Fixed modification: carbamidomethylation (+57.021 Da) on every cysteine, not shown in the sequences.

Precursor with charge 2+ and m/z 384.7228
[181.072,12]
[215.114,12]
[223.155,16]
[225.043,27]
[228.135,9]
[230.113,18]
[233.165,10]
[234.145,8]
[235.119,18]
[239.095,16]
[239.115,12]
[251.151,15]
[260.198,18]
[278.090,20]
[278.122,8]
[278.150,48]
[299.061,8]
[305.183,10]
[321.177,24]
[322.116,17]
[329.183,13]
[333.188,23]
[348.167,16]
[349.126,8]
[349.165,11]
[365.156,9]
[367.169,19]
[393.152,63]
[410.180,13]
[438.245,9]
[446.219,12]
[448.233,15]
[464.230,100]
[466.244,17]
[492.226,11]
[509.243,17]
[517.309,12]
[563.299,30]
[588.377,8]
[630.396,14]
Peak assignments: none made
Interpretation: not identified
Precursor neutral mass: 767.431 Da

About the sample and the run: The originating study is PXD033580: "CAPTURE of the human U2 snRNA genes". Sample from Homo sapiens. Recorded for this sample: strain: HEK293 stably expressing dCas9BAP and BirA; material: crosslinked chromatin; treatment: no guide (dCas9 alone); extract: streptavidin pull-down of biotinylated dCas9 (CAPTURE). Protease used: trypsin. Data were collected with HCD fragmentation on Q Exactive.